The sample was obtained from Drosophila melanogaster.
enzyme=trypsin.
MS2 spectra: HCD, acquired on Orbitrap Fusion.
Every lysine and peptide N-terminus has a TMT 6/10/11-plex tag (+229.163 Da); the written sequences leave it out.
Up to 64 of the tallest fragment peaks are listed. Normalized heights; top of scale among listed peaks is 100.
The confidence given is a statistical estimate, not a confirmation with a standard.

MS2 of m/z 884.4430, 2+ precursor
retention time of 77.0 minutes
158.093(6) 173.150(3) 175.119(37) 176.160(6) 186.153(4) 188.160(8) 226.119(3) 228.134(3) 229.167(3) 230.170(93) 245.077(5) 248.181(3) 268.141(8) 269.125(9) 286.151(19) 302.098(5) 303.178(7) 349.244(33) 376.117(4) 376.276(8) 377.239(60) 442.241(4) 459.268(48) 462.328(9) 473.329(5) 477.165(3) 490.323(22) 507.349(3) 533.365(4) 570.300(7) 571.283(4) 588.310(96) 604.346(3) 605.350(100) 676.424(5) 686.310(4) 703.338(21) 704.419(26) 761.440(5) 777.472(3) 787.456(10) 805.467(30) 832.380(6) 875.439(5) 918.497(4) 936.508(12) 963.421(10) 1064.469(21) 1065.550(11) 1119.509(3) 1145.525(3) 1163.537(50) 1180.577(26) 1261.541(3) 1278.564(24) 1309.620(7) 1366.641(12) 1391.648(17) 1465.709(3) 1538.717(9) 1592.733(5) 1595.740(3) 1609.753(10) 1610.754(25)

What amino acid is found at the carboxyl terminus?
Arginine [R].

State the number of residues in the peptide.
Number of residues: 13.

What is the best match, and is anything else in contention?
FIDVTMEDEGVQR (confidence 99%)

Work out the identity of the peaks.
158.093,y1-NH3
175.119,y1
228.134,VQ internal
230.170,tag ion
245.077,ED internal
286.151,y2-NH3
302.098,DEG internal
303.178,y2
349.244,a1
376.117,MED internal
377.239,b1
442.241,y4-NH3
459.268,y4
462.328,a2
477.165,TMED internal
490.323,b2
570.300,y5-H2O
571.283,y5-NH3
588.310,y5
605.350,b3
676.424,a4
686.310,y6-NH3
703.338,y6
704.419,b4
777.472,a5
787.456,b5-H2O
805.467,b5
832.380,y7
875.439,precursor-H2O++
918.497,b6-H2O
936.508,b6
963.421,y8
1064.469,y9
1065.550,b7
1145.525,y10-H2O
1163.537,y10
1180.577,b8
1261.541,y11-NH3
1278.564,y11
1309.620,b9
1366.641,b10
1391.648,y12
1465.709,b11

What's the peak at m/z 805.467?
mz=805.467; ion=b5; description=the first 5 residues (FIDVT), charge 1+

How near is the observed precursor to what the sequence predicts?
Against the calculated m/z of 884.4429, the error is +0.1 ppm.

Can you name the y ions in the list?
y1, y2, y4, y5, y6, y7, y8, y9, y10, y11 and y12.